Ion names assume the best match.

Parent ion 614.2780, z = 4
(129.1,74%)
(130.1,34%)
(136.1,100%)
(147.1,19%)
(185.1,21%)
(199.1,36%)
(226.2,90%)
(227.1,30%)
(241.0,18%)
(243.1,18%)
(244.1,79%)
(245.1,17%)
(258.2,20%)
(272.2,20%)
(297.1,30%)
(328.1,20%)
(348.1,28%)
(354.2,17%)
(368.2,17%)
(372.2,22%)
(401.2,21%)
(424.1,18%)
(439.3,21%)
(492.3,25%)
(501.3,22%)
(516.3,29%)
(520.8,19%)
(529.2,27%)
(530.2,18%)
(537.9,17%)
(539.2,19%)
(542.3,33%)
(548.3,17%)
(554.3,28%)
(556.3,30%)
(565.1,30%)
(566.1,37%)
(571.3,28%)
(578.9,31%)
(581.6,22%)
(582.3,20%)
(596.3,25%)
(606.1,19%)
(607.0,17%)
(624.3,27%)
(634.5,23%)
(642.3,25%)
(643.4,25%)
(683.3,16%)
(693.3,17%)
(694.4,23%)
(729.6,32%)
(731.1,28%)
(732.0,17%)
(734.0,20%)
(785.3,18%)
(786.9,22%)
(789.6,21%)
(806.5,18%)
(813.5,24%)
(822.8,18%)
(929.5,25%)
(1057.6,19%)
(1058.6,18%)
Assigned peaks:
- y(2)-H2O, 226.2
- y(2), 244.1
- y(1)-H2O, 129.1
- b(2)-H2O, 199.1
- y(13)-H3PO4(2+), 729.6
- b(5)-NH3, 554.3
- b(5), 571.3
- b(6)-H2O, 624.3
- b(6), 642.3
- y(8)-H3PO4, 929.5
- b(16)-H3PO4(2+), 813.5
- y(3), 372.2
- y(15)(3+), 581.6
- y(4), 501.3
- b(3)-H2O, 328.1
- y(1), 147.1
- y(9)-H3PO4, 1057.6
- y(3)-H2O, 354.2
Rank 1: ESEPQAAADATEVKES(+79.97)TEEKPK, probability 0.80; else ESEPQAAADATEVKEST(+79.97)EEKPK, probability 0.15
Same sequence; the site is what is uncertain.
From protein: Brain acid soluble protein 1 (Basp1, Q91XV3) | Protein's organism: Mus musculus

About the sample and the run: The sample under study is from Mus musculus. These spectra were measured on Orbitrap Fusion Lumos. The fragment scans are low resolution (about ±0.5 m/z).